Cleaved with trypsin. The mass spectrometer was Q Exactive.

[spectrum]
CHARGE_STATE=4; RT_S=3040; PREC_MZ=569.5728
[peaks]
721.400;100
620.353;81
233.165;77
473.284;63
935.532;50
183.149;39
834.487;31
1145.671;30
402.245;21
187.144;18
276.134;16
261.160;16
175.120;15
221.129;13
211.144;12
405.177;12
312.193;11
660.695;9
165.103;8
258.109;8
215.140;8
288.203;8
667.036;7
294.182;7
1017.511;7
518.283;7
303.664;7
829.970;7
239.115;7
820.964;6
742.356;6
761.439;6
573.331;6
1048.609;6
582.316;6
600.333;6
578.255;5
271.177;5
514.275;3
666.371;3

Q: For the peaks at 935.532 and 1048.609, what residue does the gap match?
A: A gap of 113.077 fits leucine or isoleucine (L/I), residue mass 113.084.

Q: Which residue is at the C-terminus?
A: R, arginine.

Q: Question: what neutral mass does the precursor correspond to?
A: With 1.00728 as the proton mass, (m/z − 1.00728) × 4 = 2274.262 Da.

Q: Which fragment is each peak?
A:
y1: 175.120
y2: 288.203
y3: 402.245
y4: 473.284
y5: 620.353
y6: 721.400
y7: 834.487
y8: 935.532
y9: 1048.609
y10: 1145.671
y10(2+): 573.331
y13(2+): 761.439
y14(2+): 829.970
b2: 261.160
y2-NH3: 271.177
y14-H2O(2+): 820.964
a2: 233.165
int(PI-CO): 183.149
int(IT-CO): 187.144
int(PI): 211.144
int(IT): 215.140
int(HT): 239.115
int(QE): 258.109
int(FQ): 276.134
int(PIT-H2O): 294.182
int(PIT): 312.193
int(FQE): 405.177
int(HTFK): 514.275

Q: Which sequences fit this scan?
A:
* LFQEVHTFKPITLTFANLR	99%

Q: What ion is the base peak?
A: mz=721.400; ion=y6; description=the last 6 residues (TFANLR), charge 1+